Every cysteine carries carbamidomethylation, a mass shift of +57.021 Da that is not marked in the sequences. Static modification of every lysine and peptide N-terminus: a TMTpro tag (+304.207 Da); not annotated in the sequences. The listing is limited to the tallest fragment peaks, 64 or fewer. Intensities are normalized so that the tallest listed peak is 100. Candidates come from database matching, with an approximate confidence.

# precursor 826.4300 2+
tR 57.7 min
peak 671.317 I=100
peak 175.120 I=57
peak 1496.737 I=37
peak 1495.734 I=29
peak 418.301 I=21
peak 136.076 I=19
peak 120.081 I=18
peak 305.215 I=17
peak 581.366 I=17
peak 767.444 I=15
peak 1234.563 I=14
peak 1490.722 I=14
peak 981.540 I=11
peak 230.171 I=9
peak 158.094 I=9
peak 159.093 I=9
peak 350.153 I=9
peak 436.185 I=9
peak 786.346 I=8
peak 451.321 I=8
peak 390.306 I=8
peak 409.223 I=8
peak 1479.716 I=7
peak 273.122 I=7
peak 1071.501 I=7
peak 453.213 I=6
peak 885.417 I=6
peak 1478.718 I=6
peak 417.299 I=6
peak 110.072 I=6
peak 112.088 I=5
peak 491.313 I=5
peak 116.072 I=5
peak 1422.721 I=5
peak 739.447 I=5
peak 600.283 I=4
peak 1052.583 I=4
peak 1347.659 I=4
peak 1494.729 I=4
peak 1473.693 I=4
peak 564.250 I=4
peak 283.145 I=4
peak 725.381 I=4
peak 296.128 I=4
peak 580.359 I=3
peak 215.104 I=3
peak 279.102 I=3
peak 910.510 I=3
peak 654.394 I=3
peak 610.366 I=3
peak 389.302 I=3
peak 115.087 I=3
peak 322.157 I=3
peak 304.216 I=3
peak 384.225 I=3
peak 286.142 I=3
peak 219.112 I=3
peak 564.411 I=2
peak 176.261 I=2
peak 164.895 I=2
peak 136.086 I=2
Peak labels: 671.317 y5; 175.120 y1; 418.301 b1; 136.076 imm(Y); 120.081 imm(F); 305.215 tag ion; 581.366 b2; 767.444 b3; 1234.563 y9; 981.540 b5; 158.094 y1-NH3; 159.093 imm(W); 350.153 internal-YW; 436.185 y3-NH3; 786.346 y6; 390.306 a1; 273.122 y2-NH3; 1071.501 y8; 453.213 y3; 885.417 y7; 112.088 imm(R-NH3); 739.447 a3; 600.283 y4; 1052.583 b6; 564.250 internal-YWVD; 215.104 internal-VD; 322.157 internal-YW-CO; 286.142 internal-VDA; 219.112 internal-AF
First choice: LYWVDAFYDR
Assignment confidence: 0.99
Mods: only the fixed ones
Elemental formula: C74[13C]7H111N15[15N]2O20
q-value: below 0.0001
Measured neutral mass: 1650.845 Da
Order taken from the database: Y8-D9

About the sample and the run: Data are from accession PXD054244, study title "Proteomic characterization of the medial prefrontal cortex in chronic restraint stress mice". Biological source: Mus musculus. Experimental condition: material: medial prefrontal cortex. Protein digestion was performed with trypsin. The instrument in this experiment was Orbitrap Fusion Lumos.